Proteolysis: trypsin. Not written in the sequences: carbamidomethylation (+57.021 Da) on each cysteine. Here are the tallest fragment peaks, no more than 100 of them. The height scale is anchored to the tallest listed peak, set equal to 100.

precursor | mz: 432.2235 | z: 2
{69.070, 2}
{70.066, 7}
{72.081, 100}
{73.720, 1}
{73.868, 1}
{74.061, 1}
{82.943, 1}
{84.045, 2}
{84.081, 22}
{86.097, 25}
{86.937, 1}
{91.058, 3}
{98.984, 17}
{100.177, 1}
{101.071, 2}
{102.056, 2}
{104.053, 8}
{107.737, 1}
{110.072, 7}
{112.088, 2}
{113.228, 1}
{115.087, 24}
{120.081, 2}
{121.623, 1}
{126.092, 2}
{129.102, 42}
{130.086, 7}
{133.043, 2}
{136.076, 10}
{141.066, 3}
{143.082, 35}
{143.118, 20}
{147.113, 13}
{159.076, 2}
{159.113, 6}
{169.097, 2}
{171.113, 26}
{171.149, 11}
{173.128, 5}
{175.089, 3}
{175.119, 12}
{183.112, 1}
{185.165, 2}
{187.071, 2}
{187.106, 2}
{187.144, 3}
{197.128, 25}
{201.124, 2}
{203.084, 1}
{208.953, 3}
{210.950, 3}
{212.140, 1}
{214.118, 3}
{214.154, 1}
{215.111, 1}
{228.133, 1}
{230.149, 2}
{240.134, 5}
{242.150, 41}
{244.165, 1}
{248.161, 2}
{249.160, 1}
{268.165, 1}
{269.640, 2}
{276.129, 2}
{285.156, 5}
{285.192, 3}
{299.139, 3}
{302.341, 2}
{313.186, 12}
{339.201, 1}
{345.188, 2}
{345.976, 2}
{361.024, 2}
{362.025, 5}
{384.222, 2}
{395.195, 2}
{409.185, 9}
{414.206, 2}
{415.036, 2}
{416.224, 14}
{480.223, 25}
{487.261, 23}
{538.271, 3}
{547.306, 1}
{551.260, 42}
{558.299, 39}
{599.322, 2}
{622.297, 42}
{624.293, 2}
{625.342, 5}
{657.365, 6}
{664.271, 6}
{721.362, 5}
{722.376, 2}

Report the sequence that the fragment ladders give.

Given a precursor m/z of 432.2235 and a charge of 2+, the neutral mass equals 862.432 Da.

y series | from C-terminus | start H2O + H+ (19.018):
y1 175.119: +156.101 = R
y3 409.185: +234.066 = tentatively M(+15.99) + S, order unknown
y4 480.223: +71.038 = A
y5 551.260: +71.037 = A
y6 622.297: +71.037 = A
y7 721.362: +99.065 = V
From the last y ion to the whole peptide (MH+): 142.08 = tentatively A + A

With a proton (1.007) as the starting point, the b ladder from the N-terminus reads:
b2 143.082: +142.075 = tentatively A + A
b3 242.150: +99.068 = V
b4 313.186: +71.036 = A
b5 384.222: +71.036 = A

Partial sequence: [gap 142.075]VAAA[gap 234.066]R.

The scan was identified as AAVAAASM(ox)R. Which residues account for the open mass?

The gap of 142.075 is AA, calculated 142.074.
The gap of 234.066 is SM(ox), calculated 234.067.
Total: 862.433 Da calculated, 862.432 Da from the precursor.

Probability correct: 99%
Fragment ions:
imm(V): 72.081
imm(M): 104.053
imm(R-NH3): 112.088
a_2: 115.087
int. AS-H2O: 141.066
b_2: 143.082
int. AV-CO: 143.118
int. AS: 159.076
int. AV: 171.113
y_1: 175.119
int. AAA: 214.118
a_3: 214.154
b_3: 242.150
a_4: 285.192
b_4: 313.186
y_3-CH4SO: 345.188
b_5: 384.222
y_3: 409.185
y_4-CH4SO: 416.224
y_4: 480.223
y_5-CH4SO: 487.261
y_5: 551.260
y_6-CH4SO: 558.299
y_6: 622.297
y_7-CH4SO: 657.365
y_7: 721.362